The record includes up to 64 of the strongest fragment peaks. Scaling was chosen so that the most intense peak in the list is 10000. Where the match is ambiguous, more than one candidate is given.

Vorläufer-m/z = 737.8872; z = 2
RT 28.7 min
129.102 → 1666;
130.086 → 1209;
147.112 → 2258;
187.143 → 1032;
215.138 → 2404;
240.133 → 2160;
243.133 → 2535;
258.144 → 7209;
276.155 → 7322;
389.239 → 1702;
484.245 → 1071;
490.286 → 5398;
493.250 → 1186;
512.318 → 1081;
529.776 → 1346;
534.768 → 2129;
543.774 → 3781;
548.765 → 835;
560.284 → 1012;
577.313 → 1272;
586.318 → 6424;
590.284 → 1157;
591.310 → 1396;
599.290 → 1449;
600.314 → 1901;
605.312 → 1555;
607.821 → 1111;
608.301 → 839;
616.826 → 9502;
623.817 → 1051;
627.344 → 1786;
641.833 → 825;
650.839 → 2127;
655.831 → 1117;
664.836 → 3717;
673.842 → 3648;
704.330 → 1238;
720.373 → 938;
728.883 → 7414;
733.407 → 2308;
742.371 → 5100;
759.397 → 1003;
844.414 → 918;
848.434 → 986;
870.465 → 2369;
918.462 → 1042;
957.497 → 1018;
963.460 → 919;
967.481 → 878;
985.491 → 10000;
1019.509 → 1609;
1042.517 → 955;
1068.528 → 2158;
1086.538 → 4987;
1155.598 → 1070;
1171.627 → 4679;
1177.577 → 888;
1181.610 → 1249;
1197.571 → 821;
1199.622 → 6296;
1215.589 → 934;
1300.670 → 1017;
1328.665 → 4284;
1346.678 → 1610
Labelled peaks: none made
Suggested sequence: no reliable match
Precursor neutral mass: 1473.760 Da

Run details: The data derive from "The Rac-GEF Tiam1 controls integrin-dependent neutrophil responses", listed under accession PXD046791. The specimen is from Mus musculus. Conditions of this sample: material: neutrophils; treatment: fMLP; bait GST-Rac1-G15A; extract: GST-Rac1-G15A pull-down, high-pH reversed-phase fractions. Enzyme used for proteolysis: trypsin. For these measurements the instrument was Orbitrap Fusion Lumos and fragmentation was done by HCD.